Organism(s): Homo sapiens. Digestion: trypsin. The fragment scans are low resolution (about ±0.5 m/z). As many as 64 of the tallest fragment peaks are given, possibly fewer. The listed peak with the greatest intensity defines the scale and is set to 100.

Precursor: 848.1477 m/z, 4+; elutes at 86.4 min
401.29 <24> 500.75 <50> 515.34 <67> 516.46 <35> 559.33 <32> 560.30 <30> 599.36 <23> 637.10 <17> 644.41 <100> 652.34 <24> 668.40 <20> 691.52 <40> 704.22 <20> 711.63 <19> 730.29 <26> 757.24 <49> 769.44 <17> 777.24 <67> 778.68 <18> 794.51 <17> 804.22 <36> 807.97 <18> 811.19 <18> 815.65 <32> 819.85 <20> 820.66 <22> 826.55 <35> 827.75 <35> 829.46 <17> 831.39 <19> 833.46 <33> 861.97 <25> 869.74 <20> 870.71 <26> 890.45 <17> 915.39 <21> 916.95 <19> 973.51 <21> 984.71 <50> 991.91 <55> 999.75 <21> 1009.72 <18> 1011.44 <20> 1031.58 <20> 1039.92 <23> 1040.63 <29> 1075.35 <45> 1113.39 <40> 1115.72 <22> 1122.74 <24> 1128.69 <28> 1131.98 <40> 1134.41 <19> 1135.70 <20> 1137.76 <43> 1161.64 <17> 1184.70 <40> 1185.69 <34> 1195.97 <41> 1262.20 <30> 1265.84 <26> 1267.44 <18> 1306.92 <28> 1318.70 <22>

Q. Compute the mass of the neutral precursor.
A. By the relation M = (m/z − 1.00728) × 4, M is 3388.562 Da.

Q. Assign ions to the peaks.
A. 401.29 [y3]; 515.34 [y4]; 599.36 [b6-NH3]; 644.41 [y5]; 757.24 [y6]; 769.44 [y14^2]; 777.24 [b14^2]; 826.55 [y15^2]; 861.97 [y16^2]; 870.71 [y7]; 999.75 [y8]; 1039.92 [b20^2]; 1075.35 [b21^2]; 1122.74 [b22-H2O^2]; 1128.69 [y9]; 1131.98 [b22^2]; 1195.97 [b23^2]

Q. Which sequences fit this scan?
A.
* KMAVDALEYDESAEDANPAGALEEILENPER (confidence 99%)

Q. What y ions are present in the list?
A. y3, y4, y5, y6, y7, y8, y9, y14, y15 and y16.